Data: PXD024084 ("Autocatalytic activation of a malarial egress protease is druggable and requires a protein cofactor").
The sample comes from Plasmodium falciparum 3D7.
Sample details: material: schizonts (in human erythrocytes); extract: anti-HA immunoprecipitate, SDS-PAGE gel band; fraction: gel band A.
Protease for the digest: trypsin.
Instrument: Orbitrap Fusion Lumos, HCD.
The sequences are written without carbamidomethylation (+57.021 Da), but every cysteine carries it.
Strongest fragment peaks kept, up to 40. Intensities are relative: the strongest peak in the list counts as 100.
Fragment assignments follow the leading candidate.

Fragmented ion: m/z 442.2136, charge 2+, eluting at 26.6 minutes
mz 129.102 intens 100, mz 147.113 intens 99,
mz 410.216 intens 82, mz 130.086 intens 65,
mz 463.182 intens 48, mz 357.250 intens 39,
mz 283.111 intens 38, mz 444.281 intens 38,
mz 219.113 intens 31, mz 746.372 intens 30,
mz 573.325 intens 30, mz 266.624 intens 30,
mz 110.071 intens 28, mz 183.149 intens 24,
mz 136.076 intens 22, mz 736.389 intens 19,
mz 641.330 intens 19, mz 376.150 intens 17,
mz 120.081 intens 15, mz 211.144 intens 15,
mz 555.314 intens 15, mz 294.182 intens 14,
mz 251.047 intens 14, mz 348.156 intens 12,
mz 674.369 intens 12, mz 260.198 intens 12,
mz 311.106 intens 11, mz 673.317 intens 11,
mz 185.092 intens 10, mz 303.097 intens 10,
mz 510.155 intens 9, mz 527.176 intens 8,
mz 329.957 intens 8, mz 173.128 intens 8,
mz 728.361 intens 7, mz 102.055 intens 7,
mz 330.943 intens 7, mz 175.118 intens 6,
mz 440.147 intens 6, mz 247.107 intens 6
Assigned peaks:
y1 +K 147.113
y2 +I 260.198
y3 +P 357.250
y4 +S 444.281
y5 +E 573.325
y6 +Y 736.389
b2 +M[Oxidation]Y 311.106
b3 +E 440.147
b4 +S 527.176
y1-H2O 129.102
y1-NH3 130.086
y5-H2O 555.314
b2-CH4SO 247.107
b3-CH4SO 376.150
b4-CH4SO 463.182
b6-CH4SO 673.317
a2 283.111
precursor-CH4SO(2+) 410.216
internal-PI-CO 183.149
internal-SP 185.092
internal-PI 211.144
immonium E 102.055
immonium Y 136.076
Interpretation: M[Oxidation]YESPIK
Estimated confidence: confident, 99%
Other candidates: none
Molecular formula: C39H62N8O13S
Theoretical neutral mass: 882.4157 Da
Share of listed intensity explained: 74%
Species: Plasmodium falciparum
Precursor neutral mass: 882.413 Da
Cleavage: one end was not made by the enzyme
Stretches of unproven order: none